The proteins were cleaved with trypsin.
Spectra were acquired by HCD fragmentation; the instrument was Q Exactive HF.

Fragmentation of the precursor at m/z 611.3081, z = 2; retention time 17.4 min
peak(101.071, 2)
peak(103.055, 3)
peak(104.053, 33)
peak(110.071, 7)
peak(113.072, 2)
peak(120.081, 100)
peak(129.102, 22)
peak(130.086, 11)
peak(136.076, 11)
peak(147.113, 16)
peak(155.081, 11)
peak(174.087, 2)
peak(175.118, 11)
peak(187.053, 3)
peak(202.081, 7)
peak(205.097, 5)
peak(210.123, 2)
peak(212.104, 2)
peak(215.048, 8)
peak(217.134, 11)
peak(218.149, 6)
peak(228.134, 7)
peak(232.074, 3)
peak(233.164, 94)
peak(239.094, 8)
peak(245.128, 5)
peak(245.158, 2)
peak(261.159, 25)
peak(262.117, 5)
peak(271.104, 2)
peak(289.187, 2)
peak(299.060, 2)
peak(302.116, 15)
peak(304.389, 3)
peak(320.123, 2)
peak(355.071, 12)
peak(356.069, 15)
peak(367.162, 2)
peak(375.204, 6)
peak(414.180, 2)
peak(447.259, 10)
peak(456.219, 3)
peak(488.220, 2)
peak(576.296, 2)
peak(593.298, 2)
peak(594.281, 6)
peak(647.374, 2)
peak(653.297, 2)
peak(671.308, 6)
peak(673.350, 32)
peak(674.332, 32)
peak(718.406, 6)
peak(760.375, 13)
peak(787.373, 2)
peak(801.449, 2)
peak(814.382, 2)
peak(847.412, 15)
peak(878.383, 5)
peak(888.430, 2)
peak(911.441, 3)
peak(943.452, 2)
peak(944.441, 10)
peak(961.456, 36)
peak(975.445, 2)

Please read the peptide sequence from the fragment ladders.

Since the precursor at m/z 611.3081 has charge 2+, its neutral mass is 1220.602 Da.

For the y series, read from the C-terminus and start from water plus a proton (19.018):
y1 147.113: +128.095 = K
y2 218.149: +71.036 = A
y3 289.187: +71.038 = A
y5 447.259: +158.072 = a gap, perhaps A + S, or G + T
y6 576.296: +129.037 = E
y7 673.350: +97.054 = P
y8 760.375: +87.025 = S
y9 847.412: +87.037 = S
y10 961.456: +114.044 = N
Difference between MH+ and the last y ion: 260.15 = a gap, perhaps F + L/I

The b-ion series, read from the N-terminus, with a start of 1.007 (one proton):
b2 261.159: +260.152 = a gap, perhaps F + L/I
b3 375.204: +114.045 = N

Putting the steps together: [260.152]NSSPE[158.072]AAK. This is not a full sequence.

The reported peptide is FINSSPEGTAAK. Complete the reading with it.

FI accounts for the 260.152 gap (calc. 260.152).
GT accounts for the 158.072 gap (calc. 158.069).
The peptide's calculated mass is 1220.604 Da.

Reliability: 99%
Annotated peaks:
- 147.113: y1
- 218.149: y2
- 289.187: y3
- 447.259: y5
- 576.296: y6
- 673.350: y7
- 760.375: y8
- 847.412: y9
- 961.456: y10
- 261.159: b2
- 375.204: b3
- 129.102: y1-H2O
- 130.086: y1-NH3
- 943.452: y10-H2O
- 944.441: y10-NH3
- 233.164: a2
- 174.087: internal NS-CO
- 202.081: internal NS
- 228.134: internal IN
- 120.081: imm(F)